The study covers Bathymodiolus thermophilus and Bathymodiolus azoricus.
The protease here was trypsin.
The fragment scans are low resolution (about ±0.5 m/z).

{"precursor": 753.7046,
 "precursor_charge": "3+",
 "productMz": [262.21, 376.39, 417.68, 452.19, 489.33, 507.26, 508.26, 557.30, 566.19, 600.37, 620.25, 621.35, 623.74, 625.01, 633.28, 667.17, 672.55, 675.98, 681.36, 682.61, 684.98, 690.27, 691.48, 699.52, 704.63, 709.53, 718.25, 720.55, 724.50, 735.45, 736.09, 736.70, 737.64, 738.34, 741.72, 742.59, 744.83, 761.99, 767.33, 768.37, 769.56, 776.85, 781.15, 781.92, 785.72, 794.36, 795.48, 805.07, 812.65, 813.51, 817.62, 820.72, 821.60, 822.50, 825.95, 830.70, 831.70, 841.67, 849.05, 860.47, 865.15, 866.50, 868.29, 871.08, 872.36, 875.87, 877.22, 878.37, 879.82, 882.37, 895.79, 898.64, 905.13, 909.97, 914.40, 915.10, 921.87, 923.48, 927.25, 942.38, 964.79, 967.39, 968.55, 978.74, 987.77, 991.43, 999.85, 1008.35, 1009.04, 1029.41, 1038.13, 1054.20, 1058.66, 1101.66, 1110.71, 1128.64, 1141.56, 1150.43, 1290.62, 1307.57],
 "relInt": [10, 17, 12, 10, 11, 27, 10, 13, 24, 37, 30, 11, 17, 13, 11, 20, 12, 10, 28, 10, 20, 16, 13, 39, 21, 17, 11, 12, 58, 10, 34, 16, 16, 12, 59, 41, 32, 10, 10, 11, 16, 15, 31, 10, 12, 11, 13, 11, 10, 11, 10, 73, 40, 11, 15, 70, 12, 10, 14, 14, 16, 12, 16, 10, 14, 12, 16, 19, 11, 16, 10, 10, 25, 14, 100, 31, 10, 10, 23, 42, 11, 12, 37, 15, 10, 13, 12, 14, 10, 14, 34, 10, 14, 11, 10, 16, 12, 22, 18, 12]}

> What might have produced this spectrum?
ALTSNIVLNSDYSNFLMNDK (99%)

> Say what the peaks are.
y2 at 262.21 | y3 at 376.39 | y4 at 507.26 | y5 at 620.25 | y6 at 767.33 | y8 at 968.55 | y10++ at 623.74 | y12++ at 724.50 | y13++ at 781.15 | y14++ at 830.70 | y17++ at 987.77 | y18++ at 1038.13 | b6 at 600.37 | b7 at 699.52 | b8 at 812.65 | b11 at 1128.64 | b15++ at 820.72 | b16++ at 877.22 | b17++ at 942.38 | b18++ at 999.85 | b8-NH3 at 795.48 | y4 13C at 508.26 | y5 13C at 621.35

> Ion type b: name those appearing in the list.
b6, b7, b8, b11, b15, b16, b17 and b18.

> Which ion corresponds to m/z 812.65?
m/z 812.65 is assigned as b8, that is, the first 8 residues (ALTSNIVL), charge 1+.